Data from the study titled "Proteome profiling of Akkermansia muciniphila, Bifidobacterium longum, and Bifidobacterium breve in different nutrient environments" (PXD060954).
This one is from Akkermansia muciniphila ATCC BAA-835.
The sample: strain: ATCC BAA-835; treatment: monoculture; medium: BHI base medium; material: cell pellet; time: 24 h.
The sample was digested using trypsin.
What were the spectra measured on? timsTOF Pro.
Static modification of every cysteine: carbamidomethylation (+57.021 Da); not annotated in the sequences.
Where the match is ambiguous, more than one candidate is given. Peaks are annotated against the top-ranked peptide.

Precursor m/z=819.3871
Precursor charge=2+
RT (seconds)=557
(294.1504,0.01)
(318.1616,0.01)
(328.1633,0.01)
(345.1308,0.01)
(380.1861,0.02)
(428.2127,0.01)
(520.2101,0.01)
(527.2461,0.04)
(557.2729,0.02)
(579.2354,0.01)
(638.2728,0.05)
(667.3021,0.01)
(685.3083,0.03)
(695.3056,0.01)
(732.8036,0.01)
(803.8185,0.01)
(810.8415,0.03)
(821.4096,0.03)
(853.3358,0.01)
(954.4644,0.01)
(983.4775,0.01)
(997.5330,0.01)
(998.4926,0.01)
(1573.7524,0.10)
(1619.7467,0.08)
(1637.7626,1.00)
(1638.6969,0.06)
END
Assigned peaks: 294.1504 -> y2, 638.2728 -> y5, 527.2461 -> b6, 685.3083 -> b8, 520.2101 -> y4-17, 380.1861 -> b5-18, 667.3021 -> b8-18, 1637.7626 -> precursor
Possible identities:
1. APGTAEGTTTITQDM(ox)K, probability 85%
PTMs: oxidation on M15 | Intensity explained: 71% | Cleavages seen: 4 of 15 | Protein match: Outer membrane autotransporter barrel domain protein (Amuc_0687, B2UPY9) | Location: 642-657 | Order not shown by the fragments: A1-E6, G7-T8, T9-I11, T12-D14, M15-K16